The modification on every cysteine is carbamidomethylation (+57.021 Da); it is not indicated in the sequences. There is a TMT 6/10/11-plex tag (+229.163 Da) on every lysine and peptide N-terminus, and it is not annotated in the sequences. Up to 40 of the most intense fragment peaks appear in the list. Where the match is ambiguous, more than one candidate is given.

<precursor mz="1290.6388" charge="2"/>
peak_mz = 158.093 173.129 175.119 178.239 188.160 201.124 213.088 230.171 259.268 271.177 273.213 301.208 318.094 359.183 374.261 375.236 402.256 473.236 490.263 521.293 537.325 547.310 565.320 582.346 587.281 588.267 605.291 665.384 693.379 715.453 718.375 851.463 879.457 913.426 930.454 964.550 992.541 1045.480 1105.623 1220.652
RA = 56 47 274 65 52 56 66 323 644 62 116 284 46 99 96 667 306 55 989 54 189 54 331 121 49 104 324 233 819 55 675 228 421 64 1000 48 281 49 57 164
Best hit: ATYQWLIDISDDPDLN(deam)DSLR (prob. 99%)
PTMs: deamidation on N16; Elemental formula: C111[13C]4H175N26[15N]O40; Precursor error: +1.4 ppm; Explained intensity: 89%; Bond coverage: 15 of 19; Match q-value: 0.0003; Protein: Protein CotJC (cotJC, Q45538); Taxon: Bacillus subtilis
Ion assignments:
  158.093 y1-NH3
  173.129 internal IS-CO
  175.119 y1
  201.124 internal IS
  213.088 internal DP
  230.171 cleaved tag
  271.177 y2-NH3
  273.213 a1
  301.208 b1
  318.094 internal SDD
  374.261 a2
  375.236 y3
  402.256 b2
  473.236 y4-NH3
  490.263 y4
  537.325 a3
  547.310 b3-H2O
  565.320 b3
  587.281 y5-H2O
  588.267 y5-NH3
  605.291 y5
  665.384 a4
  693.379 b4
  718.375 y6
  851.463 a5
  879.457 b5
  913.426 y8-NH3
  930.454 y8
  964.550 a6
  992.541 b6
  1045.480 y9
  1105.623 b7
  1220.652 b8

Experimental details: The sample analysed here came from Bacillus subtilis PY79. Experimental condition: strain: PY79; material: mature spores; extract: high pH reversed-phase peptide fraction; fraction: 2. The proteins were cleaved with trypsin. MS used: Orbitrap Fusion.